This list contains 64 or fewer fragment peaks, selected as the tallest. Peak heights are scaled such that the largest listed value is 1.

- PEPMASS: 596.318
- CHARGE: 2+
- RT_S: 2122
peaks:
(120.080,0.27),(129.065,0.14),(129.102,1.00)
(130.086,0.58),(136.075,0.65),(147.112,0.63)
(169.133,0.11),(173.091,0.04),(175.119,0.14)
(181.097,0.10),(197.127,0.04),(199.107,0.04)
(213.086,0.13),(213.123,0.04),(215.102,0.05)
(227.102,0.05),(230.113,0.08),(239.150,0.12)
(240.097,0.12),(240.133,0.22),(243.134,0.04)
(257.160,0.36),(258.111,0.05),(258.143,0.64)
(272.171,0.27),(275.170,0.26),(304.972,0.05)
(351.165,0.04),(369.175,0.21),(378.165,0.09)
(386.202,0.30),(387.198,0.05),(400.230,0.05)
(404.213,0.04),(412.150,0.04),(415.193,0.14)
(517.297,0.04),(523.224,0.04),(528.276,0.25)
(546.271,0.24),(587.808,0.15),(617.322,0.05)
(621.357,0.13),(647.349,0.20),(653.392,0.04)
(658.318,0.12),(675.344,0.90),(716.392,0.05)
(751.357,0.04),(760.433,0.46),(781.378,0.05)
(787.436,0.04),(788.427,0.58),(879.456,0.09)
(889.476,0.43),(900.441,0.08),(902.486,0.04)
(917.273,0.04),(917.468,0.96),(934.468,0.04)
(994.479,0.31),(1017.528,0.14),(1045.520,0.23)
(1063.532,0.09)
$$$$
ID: REELFIEQK
Match confidence: very strong, 99%
Formula: C53H86N14O17 | Calculated monoisotopic mass: 1190.6295 Da | Explained intensity: 68% | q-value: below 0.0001 | Protein's organism: Mus musculus | Order not shown by the fragments: R1-E3
What each peak is:
- y1, 147.112
- y2, 275.170
- y3, 404.213
- y4, 517.297
- b3, 415.193
- b4, 528.276
- b5, 675.344
- b6, 788.427
- b7, 917.468
- b8, 1045.520
- y1-H2O, 129.102
- y1-NH3, 130.086
- y2-H2O, 257.160
- y2-NH3, 258.143
- y3-H2O, 386.202
- y8-H2O, 1017.528
- b5-NH3, 658.318
- b7-NH3, 900.441
- a3, 387.198
- a5, 647.349
- a6, 760.433
- a7, 889.476
- prec-NH3 2+, 587.808
- internal EL, 243.134
- imm(F), 120.080

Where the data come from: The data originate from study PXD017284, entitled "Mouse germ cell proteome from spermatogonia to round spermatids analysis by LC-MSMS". Sample from Mus musculus. Sample details: material: male germ cells; fraction: fraction 1. Proteins were cut into peptides with trypsin. Instrument used: Q Exactive HF. Fragmentation used: HCD.